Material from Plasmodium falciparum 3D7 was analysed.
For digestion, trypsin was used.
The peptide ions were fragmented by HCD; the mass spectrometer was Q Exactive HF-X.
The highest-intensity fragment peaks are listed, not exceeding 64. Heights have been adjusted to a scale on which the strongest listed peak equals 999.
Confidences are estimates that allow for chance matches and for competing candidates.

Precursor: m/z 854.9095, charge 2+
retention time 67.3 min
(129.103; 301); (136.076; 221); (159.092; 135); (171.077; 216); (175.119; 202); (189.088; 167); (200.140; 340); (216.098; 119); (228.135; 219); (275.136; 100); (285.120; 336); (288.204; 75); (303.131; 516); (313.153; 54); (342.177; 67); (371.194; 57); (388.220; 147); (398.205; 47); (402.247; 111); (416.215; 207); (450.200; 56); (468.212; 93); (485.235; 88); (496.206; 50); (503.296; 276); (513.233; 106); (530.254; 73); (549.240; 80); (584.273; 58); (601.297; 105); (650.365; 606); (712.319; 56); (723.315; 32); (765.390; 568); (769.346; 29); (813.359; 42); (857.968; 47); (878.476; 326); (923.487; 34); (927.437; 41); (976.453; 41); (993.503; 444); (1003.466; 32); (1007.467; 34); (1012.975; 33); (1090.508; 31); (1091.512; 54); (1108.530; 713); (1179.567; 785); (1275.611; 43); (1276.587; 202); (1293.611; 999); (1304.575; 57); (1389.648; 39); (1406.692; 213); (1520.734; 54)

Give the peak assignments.
175.119: y1 +R, 288.204: y2 +L, 402.247: y3 +N, 503.296: y4 +T, 650.365: y5 +F, 765.390: y6 +D, 878.476: y7 +I, 993.503: y8 +D, 1108.530: y9 +D, 1179.567: y10 +A, 1293.611: y11 +N, 1406.692: y12 +L, 1520.734: y13 +N, 189.088: b2 +ST, 303.131: b3 +N, 416.215: b4 +L, 530.254: b5 +N, 601.297: b6 +A, 1091.512: y9-NH3, 1275.611: y11-H2O, 1276.587: y11-NH3, 171.077: b2-H2O, 285.120: b3-H2O, 398.205: b4-H2O, 513.233: b5-NH3, 584.273: b6-NH3, 275.136: a3, 388.220: a4, 200.140: int NL-CO, 216.098: int TN, 228.135: int NL, 342.177: int NLN

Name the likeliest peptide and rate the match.
STNLNADDIDFTNLR 0.99

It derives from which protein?
Uncharacterized protein PF3D7_1120000 (PF11_0207, Q8IIG7), residues 109 to 123.

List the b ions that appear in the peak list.
b2, b3, b4, b5 and b6.